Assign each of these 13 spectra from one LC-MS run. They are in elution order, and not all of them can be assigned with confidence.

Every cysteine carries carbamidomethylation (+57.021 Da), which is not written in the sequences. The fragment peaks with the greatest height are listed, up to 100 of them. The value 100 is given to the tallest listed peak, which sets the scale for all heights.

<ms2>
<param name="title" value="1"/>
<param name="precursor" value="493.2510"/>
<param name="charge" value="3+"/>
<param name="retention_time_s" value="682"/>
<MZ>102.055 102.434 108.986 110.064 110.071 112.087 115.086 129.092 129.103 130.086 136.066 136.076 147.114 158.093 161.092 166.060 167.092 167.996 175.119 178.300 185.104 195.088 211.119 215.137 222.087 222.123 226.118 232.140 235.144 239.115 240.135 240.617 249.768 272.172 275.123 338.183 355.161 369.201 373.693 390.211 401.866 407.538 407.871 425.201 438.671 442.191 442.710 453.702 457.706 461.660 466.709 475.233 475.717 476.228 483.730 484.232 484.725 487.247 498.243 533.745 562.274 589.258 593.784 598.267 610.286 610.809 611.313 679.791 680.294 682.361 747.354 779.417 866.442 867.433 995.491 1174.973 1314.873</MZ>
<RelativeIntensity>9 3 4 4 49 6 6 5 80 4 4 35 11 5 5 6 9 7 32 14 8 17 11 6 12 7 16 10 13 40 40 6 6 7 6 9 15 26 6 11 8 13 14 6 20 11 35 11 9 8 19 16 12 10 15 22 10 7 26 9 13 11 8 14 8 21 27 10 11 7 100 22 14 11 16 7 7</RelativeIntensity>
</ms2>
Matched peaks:
y1: 175.119
y2: 232.140
y3: 369.201
y3²⁺: 185.104
y4: 498.243
y6: 682.361
y7: 779.417
y7²⁺: 390.211
y8: 866.442
y9: 995.491
y10²⁺: 562.274
y11²⁺: 610.809
y11³⁺: 407.538
b8: 867.433
y1-NH3: 158.093
y4-H2O²⁺: 240.617
b2-H2O: 240.135
b8-H2O²⁺: 425.201
a1: 102.055
parent-H2O³⁺: 487.247
internal PQQ(deam): 355.161
internal PQQ(deam)S: 442.191
internal PQQ(deam)SPA: 610.286
Imm-H: 110.071
Imm-R-NH3: 112.087
y11³⁺+i: 407.871
y11²⁺+i: 611.313
Sequence: EKPQQ(deam)SPAIEHGR - leaning; EKPQ(deam)QSPAIEHGR - doubtful
Same sequence; the site is what is uncertain.

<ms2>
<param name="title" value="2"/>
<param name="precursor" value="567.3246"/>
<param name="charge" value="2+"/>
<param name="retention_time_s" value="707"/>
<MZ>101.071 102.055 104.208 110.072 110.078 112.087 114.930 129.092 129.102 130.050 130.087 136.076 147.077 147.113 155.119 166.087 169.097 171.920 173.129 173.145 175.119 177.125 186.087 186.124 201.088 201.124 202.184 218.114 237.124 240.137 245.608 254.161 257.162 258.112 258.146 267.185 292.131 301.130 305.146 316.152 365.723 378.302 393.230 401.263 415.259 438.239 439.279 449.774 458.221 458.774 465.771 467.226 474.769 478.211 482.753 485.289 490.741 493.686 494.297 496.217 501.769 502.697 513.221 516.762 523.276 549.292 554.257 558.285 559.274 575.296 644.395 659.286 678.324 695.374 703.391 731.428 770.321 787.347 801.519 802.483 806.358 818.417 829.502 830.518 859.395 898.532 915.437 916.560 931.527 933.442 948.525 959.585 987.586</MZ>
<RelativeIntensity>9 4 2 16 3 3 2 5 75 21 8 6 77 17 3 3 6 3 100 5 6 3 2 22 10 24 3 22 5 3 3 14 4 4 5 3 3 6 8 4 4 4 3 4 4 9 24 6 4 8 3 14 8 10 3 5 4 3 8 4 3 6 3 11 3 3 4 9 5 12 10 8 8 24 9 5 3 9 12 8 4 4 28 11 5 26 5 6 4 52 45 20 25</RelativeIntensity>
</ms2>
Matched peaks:
y1: 147.077
y2: 218.114
y3: 305.146
y7: 695.374
y9: 948.525
y9²⁺: 474.769
b2: 186.124
b4: 439.279
b7²⁺: 365.723
b8: 829.502
b8²⁺: 415.259
b9²⁺: 458.774
b10: 987.586
b10²⁺: 494.297
y1-NH3: 130.050
y2-NH3: 201.088
y9-H2O²⁺: 465.771
b2-NH3: 169.097
b9-H2O: 898.532
b9-H2O²⁺: 449.774
b10-H2O²⁺: 485.289
a10: 959.585
internal VSA: 258.146
Imm-Q: 101.071
Imm-R-NH3: 112.087
Sequence: GKPRPPPVSAQ - confident

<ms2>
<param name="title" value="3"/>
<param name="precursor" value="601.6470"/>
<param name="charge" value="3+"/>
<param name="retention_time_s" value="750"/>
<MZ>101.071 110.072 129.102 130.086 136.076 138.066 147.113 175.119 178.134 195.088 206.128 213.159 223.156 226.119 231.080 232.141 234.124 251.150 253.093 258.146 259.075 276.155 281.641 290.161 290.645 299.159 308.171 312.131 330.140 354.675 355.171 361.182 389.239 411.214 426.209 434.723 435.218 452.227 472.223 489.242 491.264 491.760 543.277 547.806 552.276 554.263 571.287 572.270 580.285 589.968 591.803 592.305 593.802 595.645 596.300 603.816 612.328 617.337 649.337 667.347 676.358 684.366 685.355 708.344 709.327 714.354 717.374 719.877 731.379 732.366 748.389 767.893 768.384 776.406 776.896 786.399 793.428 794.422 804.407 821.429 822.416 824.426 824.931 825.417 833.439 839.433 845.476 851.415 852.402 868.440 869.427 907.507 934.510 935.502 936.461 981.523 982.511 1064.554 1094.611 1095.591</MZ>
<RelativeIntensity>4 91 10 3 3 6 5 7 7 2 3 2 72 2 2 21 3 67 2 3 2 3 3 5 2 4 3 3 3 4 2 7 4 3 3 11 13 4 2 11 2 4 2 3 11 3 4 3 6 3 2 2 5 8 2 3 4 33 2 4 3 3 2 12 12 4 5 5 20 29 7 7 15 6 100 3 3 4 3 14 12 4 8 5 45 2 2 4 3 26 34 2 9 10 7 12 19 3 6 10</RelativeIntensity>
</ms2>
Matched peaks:
y1: 175.119
y2: 232.141
y3: 361.182
y4: 489.242
y5: 617.337
y6: 732.366
y7: 869.427
y7²⁺: 435.218
y8: 982.511
y8²⁺: 491.760
y9: 1095.591
y10²⁺: 612.328
y11²⁺: 676.358
y12²⁺: 719.877
y13²⁺: 748.389
y14²⁺: 776.896
y15²⁺: 833.439
b2: 251.150
b3: 308.171
b5: 452.227
b6: 580.285
b6²⁺: 290.645
b7: 708.344
b7²⁺: 354.675
b8: 821.429
b8²⁺: 411.214
b9: 934.510
b11²⁺: 593.802
b14²⁺: 786.399
y6-H2O: 714.354
y7-H2O: 851.415
y7-NH3: 852.402
y7-H2O²⁺: 426.209
y10-NH3²⁺: 603.816
y11-H2O²⁺: 667.347
y14-H2O²⁺: 767.893
y14-NH3²⁺: 768.384
y15-H2O²⁺: 824.426
y15-NH3²⁺: 824.931
b3-H2O: 290.161
b6-H2O²⁺: 281.641
b8-NH3: 804.407
b12-NH3²⁺: 649.337
a2: 223.156
a8: 793.428
parent-H2O³⁺: 595.645
internal HN(deam): 253.093
internal GGSQ: 330.140
Imm-Q: 101.071
Imm-H: 110.072
Sequence: HLGGSQQLLHN(deam)KQEGR - fairly confident; HLGGSQQ(deam)LLHNKQEGR - doubtful
Same sequence; the site is what is uncertain.

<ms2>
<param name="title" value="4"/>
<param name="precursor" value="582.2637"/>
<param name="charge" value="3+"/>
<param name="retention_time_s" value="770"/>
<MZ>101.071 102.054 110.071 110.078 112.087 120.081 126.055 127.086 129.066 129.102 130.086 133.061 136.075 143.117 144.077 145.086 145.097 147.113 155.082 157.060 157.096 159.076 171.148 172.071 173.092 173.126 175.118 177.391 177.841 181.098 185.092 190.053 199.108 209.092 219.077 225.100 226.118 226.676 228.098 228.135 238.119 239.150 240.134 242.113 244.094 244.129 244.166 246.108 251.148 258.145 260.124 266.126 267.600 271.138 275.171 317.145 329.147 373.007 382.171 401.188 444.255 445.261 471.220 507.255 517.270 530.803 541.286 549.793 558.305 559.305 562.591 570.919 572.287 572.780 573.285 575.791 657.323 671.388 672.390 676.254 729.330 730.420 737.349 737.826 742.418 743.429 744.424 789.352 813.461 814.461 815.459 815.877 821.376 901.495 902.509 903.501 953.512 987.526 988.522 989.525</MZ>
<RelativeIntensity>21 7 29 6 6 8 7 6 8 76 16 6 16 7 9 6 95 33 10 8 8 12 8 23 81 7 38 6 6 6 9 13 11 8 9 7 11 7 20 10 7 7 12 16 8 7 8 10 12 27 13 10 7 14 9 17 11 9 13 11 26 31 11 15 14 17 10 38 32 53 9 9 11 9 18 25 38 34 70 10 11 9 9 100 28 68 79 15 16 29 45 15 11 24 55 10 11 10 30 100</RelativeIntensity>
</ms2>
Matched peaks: none
Sequence: not identified

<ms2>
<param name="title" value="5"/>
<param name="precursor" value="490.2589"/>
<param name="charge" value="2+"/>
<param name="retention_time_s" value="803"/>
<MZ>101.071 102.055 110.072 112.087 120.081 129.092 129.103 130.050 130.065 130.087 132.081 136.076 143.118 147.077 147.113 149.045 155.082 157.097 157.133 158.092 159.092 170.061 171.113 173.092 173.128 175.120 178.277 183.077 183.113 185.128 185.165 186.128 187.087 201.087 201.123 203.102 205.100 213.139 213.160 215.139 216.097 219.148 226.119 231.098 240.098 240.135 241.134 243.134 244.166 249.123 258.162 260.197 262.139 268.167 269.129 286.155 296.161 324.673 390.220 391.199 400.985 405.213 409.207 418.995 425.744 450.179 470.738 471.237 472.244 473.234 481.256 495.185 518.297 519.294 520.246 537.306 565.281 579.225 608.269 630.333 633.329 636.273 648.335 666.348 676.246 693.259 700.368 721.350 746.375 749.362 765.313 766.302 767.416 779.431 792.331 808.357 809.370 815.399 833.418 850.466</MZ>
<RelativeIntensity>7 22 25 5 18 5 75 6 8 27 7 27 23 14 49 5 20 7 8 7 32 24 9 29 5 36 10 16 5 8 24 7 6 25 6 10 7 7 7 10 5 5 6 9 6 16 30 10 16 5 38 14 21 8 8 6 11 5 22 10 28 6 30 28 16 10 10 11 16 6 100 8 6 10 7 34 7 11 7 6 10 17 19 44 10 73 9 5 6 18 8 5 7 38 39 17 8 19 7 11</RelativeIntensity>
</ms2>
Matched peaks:
y1: 147.113
y2: 262.139
y3: 409.207
y4: 537.306
y5: 666.348
y6: 779.431
y6²⁺: 390.220
y7: 850.466
y7²⁺: 425.744
b2: 201.087
b5²⁺: 286.155
b7: 833.418
y1-H2O: 129.103
y1-NH3: 130.087
y3-H2O: 391.199
y4-H2O: 519.294
y5-H2O: 648.335
y5-H2O²⁺: 324.673
b2-H2O: 183.077
b3-H2O: 296.161
b6-H2O: 700.368
b7-H2O: 815.399
a1: 102.055
a2: 173.092
parent-H2O²⁺: 481.256
internal EKF: 405.213
internal LEKF: 518.297
Imm-F: 120.081
Sequence: EALEKFDK - confident

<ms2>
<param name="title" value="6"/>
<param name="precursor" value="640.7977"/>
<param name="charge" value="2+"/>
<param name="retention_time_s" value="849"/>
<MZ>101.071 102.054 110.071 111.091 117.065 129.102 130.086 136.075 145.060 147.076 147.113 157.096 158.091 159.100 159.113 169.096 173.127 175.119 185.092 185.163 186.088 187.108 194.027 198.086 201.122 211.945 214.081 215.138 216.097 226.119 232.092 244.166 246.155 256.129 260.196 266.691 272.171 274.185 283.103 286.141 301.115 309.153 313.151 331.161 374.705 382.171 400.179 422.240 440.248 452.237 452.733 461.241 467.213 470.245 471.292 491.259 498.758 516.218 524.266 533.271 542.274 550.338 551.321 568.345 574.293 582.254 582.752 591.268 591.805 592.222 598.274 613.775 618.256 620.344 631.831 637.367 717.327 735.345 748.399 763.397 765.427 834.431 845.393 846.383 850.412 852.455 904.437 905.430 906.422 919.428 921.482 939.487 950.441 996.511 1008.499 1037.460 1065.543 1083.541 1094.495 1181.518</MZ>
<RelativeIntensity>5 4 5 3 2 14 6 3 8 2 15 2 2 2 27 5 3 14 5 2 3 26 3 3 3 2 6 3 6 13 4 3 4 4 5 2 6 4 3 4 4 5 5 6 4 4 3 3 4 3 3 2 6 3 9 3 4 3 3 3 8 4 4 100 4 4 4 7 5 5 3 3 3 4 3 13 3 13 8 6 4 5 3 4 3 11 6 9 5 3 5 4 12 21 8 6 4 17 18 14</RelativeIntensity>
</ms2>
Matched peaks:
y1: 147.113
y2: 260.196
y4: 471.292
y5: 568.345
y6: 735.345
y8: 950.441
y9: 1037.460
y10: 1094.495
y11: 1181.518
y11²⁺: 591.268
b2: 187.108
b4: 331.161
y1-H2O: 129.102
y1-NH3: 130.086
y5-NH3: 551.321
y6-H3PO4: 637.367
y6-H2O: 717.327
y7-H3PO4: 765.427
y7-H2O: 845.393
y7-NH3: 846.383
y8-H3PO4: 852.455
y8-NH3²⁺: 467.213
y9-H3PO4: 939.487
y9-H3PO4²⁺: 470.245
y10-H3PO4: 996.511
y10-H3PO4²⁺: 498.758
y11-H3PO4: 1083.541
y11-H3PO4²⁺: 542.274
y11-H2O²⁺: 582.254
y11-NH3²⁺: 582.752
b2-H2O: 169.096
b3-H2O: 226.119
b4-H2O: 313.151
b5-H2O: 400.179
a2: 159.113
parent-H3PO4²⁺: 591.805
internal SG-CO: 117.065
internal SG: 145.060
internal SQ-H2O: 198.086
internal SGS-H2O: 214.081
internal SQ: 216.097
internal SGS: 232.092
internal PPNL: 422.240
Imm-Q: 101.071
Sequence: VSGSSQS(ph)PPNLK - confident

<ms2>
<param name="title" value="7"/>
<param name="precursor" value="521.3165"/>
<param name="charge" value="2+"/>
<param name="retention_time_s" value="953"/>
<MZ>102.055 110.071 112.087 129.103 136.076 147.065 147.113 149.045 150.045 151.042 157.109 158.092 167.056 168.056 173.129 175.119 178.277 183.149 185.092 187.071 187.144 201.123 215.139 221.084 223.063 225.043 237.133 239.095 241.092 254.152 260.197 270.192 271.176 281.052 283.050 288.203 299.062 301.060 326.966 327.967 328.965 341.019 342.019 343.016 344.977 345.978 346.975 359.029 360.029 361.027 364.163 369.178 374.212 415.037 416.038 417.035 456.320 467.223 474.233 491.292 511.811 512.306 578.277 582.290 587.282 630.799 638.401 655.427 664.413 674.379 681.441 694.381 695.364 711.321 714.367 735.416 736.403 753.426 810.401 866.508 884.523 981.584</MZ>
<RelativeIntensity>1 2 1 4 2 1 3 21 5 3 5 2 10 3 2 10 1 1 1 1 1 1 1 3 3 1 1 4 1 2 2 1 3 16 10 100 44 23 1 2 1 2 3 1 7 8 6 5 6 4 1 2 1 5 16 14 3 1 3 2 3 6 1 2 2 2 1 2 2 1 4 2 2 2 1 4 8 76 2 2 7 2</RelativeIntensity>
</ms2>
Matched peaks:
y1: 175.119
y2: 288.203
y6: 674.379
y8: 884.523
b6: 638.401
b7: 753.426
b8: 866.508
y1-H2O: 157.109
y1-NH3: 158.092
y2-H2O: 270.192
y2-NH3: 271.176
b2-NH3: 237.133
b7-H2O: 735.416
b7-NH3: 736.403
parent-H2O²⁺: 511.811
parent-NH3²⁺: 512.306
internal TV-CO: 173.129
internal AD: 187.071
internal LT-CO: 187.144
internal TV: 201.123
internal LT: 215.139
Imm-R-NH3: 112.087
Sequence: RPLTVADIR at M+1 - confident

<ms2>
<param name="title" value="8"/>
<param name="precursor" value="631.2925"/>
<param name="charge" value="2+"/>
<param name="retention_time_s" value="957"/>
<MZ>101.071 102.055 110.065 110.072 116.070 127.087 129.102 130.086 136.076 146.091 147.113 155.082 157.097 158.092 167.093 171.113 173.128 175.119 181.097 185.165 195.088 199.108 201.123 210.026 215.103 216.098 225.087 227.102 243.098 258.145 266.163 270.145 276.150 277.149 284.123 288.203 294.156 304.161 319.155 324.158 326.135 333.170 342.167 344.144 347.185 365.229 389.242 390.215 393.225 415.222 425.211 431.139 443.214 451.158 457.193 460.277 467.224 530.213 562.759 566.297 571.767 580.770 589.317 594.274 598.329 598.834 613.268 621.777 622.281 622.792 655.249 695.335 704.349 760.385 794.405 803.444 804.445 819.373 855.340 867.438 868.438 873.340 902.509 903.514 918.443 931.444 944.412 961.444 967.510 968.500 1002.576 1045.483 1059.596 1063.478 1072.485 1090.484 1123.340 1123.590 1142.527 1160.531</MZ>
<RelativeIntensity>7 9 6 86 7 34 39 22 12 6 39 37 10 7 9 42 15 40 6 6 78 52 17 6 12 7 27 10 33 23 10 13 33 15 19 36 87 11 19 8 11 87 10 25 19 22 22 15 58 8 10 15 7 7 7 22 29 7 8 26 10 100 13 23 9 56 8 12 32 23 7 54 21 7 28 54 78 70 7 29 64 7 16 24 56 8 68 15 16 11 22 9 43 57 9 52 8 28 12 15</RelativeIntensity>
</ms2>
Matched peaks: none
Sequence: unassigned

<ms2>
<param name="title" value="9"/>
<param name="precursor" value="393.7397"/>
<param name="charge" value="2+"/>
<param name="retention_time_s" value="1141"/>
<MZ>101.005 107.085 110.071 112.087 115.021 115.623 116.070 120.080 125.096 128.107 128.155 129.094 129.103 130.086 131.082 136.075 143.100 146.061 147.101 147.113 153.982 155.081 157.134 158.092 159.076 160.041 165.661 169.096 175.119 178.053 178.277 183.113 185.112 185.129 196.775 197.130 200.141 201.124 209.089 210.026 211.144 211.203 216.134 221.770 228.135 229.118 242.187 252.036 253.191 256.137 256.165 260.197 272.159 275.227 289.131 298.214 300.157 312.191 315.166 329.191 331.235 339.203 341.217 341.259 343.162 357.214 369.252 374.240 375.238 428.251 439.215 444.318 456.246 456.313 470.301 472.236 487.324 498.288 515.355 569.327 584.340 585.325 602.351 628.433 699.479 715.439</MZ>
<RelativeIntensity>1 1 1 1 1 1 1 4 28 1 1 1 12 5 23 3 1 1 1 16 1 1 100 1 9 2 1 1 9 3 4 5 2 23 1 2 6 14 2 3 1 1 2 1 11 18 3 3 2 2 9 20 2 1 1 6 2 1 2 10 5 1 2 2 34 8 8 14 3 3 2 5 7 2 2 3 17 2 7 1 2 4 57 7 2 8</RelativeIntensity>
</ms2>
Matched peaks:
y1: 147.113
y2: 260.197
y3: 374.240
y4: 487.324
y5: 602.351
y6: 715.439
b2: 185.129
b3: 300.157
y1-H2O: 129.103
y1-NH3: 130.086
y2-H2O: 242.187
y3-NH3: 357.214
y4-NH3: 470.301
y5-H2O: 584.340
y5-NH3: 585.325
a2: 157.134
a3: 272.159
internal LN-CO: 200.141
internal LD-CO: 201.124
internal LN: 228.135
internal LD: 229.118
internal LNL: 341.217
internal DLN: 343.162
internal LDLN: 456.246
Sequence: ALDLNLK - confident

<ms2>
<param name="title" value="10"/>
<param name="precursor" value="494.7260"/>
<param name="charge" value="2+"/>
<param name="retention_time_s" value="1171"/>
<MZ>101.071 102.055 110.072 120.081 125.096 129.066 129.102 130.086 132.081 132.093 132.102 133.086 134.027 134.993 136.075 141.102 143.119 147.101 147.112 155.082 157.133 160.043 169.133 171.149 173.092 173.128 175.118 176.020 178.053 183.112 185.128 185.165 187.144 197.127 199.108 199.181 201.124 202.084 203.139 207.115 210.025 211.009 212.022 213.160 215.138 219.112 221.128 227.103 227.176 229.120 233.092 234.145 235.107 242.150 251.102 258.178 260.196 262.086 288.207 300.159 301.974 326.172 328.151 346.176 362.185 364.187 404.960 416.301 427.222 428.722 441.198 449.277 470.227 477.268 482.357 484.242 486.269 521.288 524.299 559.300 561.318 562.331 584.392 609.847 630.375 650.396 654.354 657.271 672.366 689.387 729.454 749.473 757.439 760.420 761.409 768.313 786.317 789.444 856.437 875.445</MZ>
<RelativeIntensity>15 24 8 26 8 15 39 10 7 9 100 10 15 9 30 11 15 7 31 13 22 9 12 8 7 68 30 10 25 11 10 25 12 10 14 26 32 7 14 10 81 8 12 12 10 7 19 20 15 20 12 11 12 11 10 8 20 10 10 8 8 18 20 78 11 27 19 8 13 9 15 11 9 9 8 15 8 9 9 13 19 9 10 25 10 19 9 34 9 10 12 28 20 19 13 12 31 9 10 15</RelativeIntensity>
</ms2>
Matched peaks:
y1: 132.102
y2: 203.139
b2: 199.108
b3: 328.151
b4: 427.222
b6: 657.271
b7: 786.317
y2-H2O: 185.128
b7-H2O: 768.313
a3: 300.159
Imm-E: 102.055
Sequence: TPEVDDEAL - fairly confident

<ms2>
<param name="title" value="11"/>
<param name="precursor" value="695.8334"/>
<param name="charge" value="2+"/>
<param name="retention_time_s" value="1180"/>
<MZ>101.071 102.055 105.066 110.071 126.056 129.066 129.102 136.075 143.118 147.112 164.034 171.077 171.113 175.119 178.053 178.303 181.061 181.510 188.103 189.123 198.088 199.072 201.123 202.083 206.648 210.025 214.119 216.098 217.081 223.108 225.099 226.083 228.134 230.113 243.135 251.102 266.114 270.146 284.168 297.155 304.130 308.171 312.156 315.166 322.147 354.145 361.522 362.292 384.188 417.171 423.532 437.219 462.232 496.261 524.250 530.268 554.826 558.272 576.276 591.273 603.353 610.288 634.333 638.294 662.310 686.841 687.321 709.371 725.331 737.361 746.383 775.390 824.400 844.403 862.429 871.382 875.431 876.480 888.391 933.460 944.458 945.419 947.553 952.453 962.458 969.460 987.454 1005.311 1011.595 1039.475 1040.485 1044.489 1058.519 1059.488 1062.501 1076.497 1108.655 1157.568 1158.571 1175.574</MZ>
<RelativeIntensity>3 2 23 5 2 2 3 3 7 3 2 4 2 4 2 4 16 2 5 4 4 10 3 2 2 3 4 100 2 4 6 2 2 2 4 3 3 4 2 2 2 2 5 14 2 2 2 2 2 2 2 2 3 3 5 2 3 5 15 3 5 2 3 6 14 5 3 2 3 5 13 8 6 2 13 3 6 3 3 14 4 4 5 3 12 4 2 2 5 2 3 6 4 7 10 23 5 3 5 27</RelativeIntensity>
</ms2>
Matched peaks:
y3: 315.166
y4: 462.232
y5: 576.276
y8: 862.429
y11: 1175.574
b2: 216.098
b10: 1076.497
b12²⁺: 638.294
y3-H2O: 297.155
y11-H2O: 1157.568
b2-H2O: 198.088
b2-NH3: 199.072
b10-NH3: 1059.488
a2: 188.103
parent-NH3²⁺: 687.321
internal SN: 202.083
internal ES: 217.081
Imm-Q: 101.071
Imm-E: 102.055
Sequence: SQPESKASNFAQP - confident

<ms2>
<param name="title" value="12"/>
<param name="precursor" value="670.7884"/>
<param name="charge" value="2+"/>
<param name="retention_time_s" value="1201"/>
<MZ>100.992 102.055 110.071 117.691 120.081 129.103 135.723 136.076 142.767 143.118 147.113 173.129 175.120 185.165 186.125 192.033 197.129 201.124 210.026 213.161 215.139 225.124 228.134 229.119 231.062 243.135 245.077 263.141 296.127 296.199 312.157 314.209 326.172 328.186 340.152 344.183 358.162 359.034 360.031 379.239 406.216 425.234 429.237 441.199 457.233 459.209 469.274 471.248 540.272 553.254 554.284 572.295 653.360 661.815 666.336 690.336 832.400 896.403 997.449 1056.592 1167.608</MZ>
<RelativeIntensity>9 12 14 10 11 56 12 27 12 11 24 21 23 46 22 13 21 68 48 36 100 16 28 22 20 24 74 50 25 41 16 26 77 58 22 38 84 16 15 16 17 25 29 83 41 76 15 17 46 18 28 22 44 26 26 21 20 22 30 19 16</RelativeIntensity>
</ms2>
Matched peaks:
y1: 147.113
y3: 406.216
y4: 553.254
y5: 666.336
y7: 896.403
y8: 997.449
b2: 231.062
y1-H2O: 129.103
y7-CH4SO: 832.400
Sequence: DDLTDDIM(ox)CVK - fairly confident

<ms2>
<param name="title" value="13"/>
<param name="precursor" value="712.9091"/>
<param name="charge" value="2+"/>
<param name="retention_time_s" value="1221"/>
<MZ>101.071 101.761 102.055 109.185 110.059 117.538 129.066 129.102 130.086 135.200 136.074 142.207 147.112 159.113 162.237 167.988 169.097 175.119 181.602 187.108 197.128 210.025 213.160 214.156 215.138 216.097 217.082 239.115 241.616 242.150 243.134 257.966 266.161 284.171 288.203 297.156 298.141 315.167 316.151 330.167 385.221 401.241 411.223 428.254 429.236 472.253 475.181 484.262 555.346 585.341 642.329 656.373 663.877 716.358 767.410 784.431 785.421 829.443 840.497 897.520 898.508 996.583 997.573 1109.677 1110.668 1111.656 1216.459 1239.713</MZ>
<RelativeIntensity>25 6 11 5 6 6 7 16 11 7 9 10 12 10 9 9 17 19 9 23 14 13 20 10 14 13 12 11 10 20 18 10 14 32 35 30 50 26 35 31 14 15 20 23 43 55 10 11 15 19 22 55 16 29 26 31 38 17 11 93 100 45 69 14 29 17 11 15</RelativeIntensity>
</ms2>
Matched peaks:
y1: 147.112
y2: 284.171
y3: 385.221
y4: 472.253
y5: 585.341
y6: 656.373
y7: 784.431
y8: 897.520
y9: 996.583
y10: 1109.677
y10²⁺: 555.346
b2: 187.108
b3: 316.151
b4: 429.236
b8: 840.497
y1-H2O: 129.102
y1-NH3: 130.086
y2-H2O: 266.161
y7-NH3: 767.410
b2-H2O: 169.097
b3-H2O: 298.141
b4-H2O: 411.223
a2: 159.113
a4: 401.241
internal LV: 213.160
internal LQ-CO: 214.156
internal Q(deam)L-CO: 215.138
internal SQ(deam): 217.082
internal TH: 239.115
internal LQ: 242.150
internal Q(deam)L: 243.134
internal SQ(deam)L: 330.167
Imm-Q: 101.071
Sequence: VSQ(deam)LVLQAISTHK - fairly confident; VSQLVLQ(deam)AISTHK - doubtful
Same sequence; the site is what is uncertain.

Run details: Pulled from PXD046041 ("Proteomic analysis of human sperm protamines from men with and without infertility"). Origin (species): Homo sapiens. Sample details: material: sperm; extract: acid-extracted protamines, gel bands of protamine 1 and 2. Digested with trypsin. Data were collected on Orbitrap Fusion Lumos.